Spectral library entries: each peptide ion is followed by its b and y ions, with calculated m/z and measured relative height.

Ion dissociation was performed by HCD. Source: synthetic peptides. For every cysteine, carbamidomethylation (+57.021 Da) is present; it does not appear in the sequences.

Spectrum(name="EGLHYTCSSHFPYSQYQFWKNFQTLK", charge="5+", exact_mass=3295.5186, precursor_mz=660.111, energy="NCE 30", x=[147.113,187.071,260.197,300.155,361.245,437.214,439.758,489.303,532.798,586.743,606.332,636.372,670.362,701.325,708.804,750.414,751.893,790.335,833.851,859.438,878.509,940.970,989.497,1035.420,1064.589,1211.657,1339.716], y=[46,3,21,3,31,5,20,13,31,34,79,21,46,5,13,75,100,21,21,46,75,11,33,13,33,18,5], annotation=["y1","b2","y2","b3","y3","b4","y7^2","y4","y8^2","b10^2","y9^2","y5","y10^2","b6","b12^2","y6","y11^2","b13^2","b14^2","y13^2","y7","y14^2","y15^2","b9","y8","y9","y10"])

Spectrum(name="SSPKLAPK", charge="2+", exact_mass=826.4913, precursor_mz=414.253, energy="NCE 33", x=[147.113,175.071,244.166,278.694,315.203,327.221,370.737,400.219,428.287,513.303,556.382,584.340,653.434,740.466], y=[24,32,73,3,26,100,20,2,36,7,32,21,73,2], annotation=["y1","b2","y2","y5^2","y3","y6^2","y7^2","b4","y4","b5","y5","b6","y6","y7"])

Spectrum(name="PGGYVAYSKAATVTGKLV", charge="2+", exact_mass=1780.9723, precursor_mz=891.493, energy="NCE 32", x=[155.081,212.103,231.170,359.265,375.166,416.287,474.235,517.334,545.272,683.854,708.335,712.364,776.412,788.488,795.367,832.954,859.525,923.462,987.620,994.499,1065.536,1074.652,1166.584,1237.715,1265.652,1308.752,1366.700,1407.821,1423.722], y=[14,42,6,11,100,10,52,9,37,6,21,4,31,5,8,37,8,11,6,11,17,12,9,18,14,19,5,7,6], annotation=["b2","b3","y2","y3","b4","y4","b5","y5","b6","b14^2","b7","b15^2","b16^2","y8","b8","b17^2","y9","b9","y10","b10","b11","y11","b12","y12","b13","y13","b14","y14","b15"])

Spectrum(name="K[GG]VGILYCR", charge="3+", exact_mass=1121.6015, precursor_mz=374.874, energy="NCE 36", x=[175.119,249.610,335.150,342.214,399.235,498.213,512.319,611.297,724.381,781.403], y=[62,2,46,14,35,100,9,63,3,11], annotation=["y1","y3^2","y2","b2","b3","y3","b4","y4","y5","y6"])

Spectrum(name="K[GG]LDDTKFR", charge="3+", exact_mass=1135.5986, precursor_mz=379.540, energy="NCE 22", x=[175.119,225.645,276.169,322.187,333.682,356.229,391.196,447.738,450.282,471.256,551.330,586.283,666.357,781.384,894.468], y=[1,2,100,11,7,2,9,8,2,3,2,17,1,3,2], annotation=["y1","y3^2","y4^2","y2","y5^2","b2","y6^2","y7^2","y3","b3","y4","b4","y5","y6","y7"])

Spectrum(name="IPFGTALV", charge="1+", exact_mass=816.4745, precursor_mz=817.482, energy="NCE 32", x=[211.144,231.170,302.207,358.213,415.234,460.277,516.282,587.319,607.345,700.403,704.398], y=[42,9,1,14,22,2,20,100,3,17,49], annotation=["b2","y2","y3","b3","b4","y5","b5","b6","y6","b7","y7"])

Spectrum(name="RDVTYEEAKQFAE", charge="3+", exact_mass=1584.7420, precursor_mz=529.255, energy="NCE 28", x=[148.060,219.098,272.135,366.166,371.204,382.682,447.204,472.251,482.722,494.225,546.770,610.799,622.320,635.315,684.333,693.357,719.852,764.357,822.399,893.400,951.442,964.437,1092.532], y=[100,25,2,2,8,4,2,53,2,2,5,49,16,61,62,22,19,37,20,22,6,32,13], annotation=["y1","y2","b2","y3","b3","b6^2","b7^2","b4","b8^2","y4","b9^2","b10^2","y5","b5","b11^2","y6","b12^2","b6","y7","b7","y8","b8","b9"])

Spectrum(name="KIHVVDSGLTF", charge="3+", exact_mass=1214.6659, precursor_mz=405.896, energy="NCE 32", x=[166.086,242.186,267.134,346.708,379.245,390.224,418.735,478.314,577.382,692.409,779.441,836.462,949.547], y=[100,2,18,2,9,4,8,11,6,6,2,37,7], annotation=["y1","b2","y2","b6^2","b3","b7^2","b8^2","b4","b5","b6","b7","b8","b9"])

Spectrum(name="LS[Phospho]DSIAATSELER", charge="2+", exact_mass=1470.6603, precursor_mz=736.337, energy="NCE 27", x=[175.119,281.090,304.162,396.117,417.246,483.149,546.288,633.320,734.368,805.405,876.442,989.526,1076.558,1191.585,1358.583], y=[6,2,3,2,4,4,3,18,37,49,100,14,10,5,1], annotation=["y1","b2","y2","b3","y3","b4","y4","y5","y6","y7","y8","y9","y10","y11","y12"])

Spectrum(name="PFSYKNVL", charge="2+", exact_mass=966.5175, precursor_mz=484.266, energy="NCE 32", x=[132.102,231.170,245.128,312.163,332.160,345.213,369.184,418.719,473.308,495.224,623.319,636.372,723.404,737.362,836.430,870.472], y=[57,25,100,4,53,7,35,37,52,25,78,23,80,40,20,51], annotation=["y1","y2","b2","b5^2","b3","y3","b6^2","b7^2","y4","b4","b5","y5","y6","b6","b7","y7"])

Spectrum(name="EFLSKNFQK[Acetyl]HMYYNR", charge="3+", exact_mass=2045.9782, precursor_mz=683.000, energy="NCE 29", x=[175.119,277.118,442.198,452.225,527.250,615.289,651.336,664.814,721.835,746.329,785.883,829.399,883.388,885.941,959.475,1053.493,1164.605,1181.552], y=[15,55,24,8,8,44,10,16,50,55,42,100,38,82,7,8,6,8], annotation=["y1","b2","y6^2","y3","y7^2","y4","b10^2","y9^2","y10^2","y5","y11^2","y12^2","y6","y13^2","y14^2","y7","b9","y8"])

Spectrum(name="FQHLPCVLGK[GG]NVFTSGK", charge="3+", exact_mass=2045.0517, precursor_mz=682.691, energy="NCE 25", x=[147.113,204.134,276.134,291.166,392.214,413.193,441.718,497.769,498.260,526.277,526.771,539.282,582.822,638.351,647.840,704.861,752.394,754.396,760.898,783.361,817.440,827.930,878.454,882.429,885.970,921.970,994.532,995.513,1051.553,1052.535,1164.637], y=[19,11,28,18,10,29,19,14,15,78,24,36,24,21,20,9,44,17,95,14,35,8,6,35,100,9,15,28,68,32,22], annotation=["y1","y2","b2","y3","y4","b3","b7^2","y8^2","b8^2","b4","b9^2","y5","y10^2","y6","b10^2","b11^2","y7","b12^2","y13^2","b6","y14^2","b13^2","b14^2","b7","y15^2","b15^2","y8","b8","y9","b9","y10"])

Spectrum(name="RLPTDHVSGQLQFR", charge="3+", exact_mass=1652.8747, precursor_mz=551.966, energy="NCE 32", x=[175.119,270.192,322.187,360.693,410.227,450.246,453.743,468.293,482.254,536.288,546.283,563.330,583.320,602.825,666.855,691.389,692.852,720.379,748.410,835.442,934.510], y=[7,3,3,100,15,5,10,2,3,5,21,7,75,2,1,4,2,28,18,78,14], annotation=["y1","b2","y2","b6^2","b7^2","y3","b8^2","b4","b9^2","y9^2","b10^2","y4","b5","b11^2","b12^2","y5","y12^2","b6","y6","y7","y8"])